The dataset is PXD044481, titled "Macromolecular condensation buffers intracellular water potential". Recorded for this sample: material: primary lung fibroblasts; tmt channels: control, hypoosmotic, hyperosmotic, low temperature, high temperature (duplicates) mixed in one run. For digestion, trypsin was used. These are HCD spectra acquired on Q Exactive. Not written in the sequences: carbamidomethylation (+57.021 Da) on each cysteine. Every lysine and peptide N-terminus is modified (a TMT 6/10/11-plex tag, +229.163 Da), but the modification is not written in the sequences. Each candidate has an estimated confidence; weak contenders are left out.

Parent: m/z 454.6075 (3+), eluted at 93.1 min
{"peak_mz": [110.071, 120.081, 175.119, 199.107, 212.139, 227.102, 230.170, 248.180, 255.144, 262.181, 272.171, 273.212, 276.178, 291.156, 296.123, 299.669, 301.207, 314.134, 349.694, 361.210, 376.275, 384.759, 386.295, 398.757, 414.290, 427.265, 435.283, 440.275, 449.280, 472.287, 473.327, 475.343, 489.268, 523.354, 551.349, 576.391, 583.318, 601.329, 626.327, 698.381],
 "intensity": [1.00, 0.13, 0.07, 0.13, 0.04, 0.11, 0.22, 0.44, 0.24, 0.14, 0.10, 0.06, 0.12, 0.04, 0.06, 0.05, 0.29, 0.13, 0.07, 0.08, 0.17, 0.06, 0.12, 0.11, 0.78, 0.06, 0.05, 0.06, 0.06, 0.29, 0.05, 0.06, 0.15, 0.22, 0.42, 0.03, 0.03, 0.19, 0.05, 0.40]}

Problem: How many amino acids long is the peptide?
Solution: It has 10 residues.

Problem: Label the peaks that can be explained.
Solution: immonium H = 110.071, b2+ = 414.290, b3+ = 551.349, y6+ = 698.381, y4+ = 472.287, b1+ = 301.207, y2-NH3+ = 255.144, a3+ = 523.354, tag ion = 230.170, y5+ = 601.329, internal-PES = 314.134, internal-PE-CO = 199.107, b3++ = 276.178, a2+ = 386.295, internal-PE = 227.102, y2+ = 272.171, y1+ = 175.119, y6++ = 349.694, a1+ = 273.212, internal-PES-H2O = 296.123, y5-H2O+ = 583.318

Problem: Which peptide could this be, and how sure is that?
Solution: ALHIPESLPR
Match confidence: 99%
Next best: none found

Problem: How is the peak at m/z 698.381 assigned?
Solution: The ion y6+ accounts for m/z 698.381: the last 6 residues (PESLPR), charge 1+.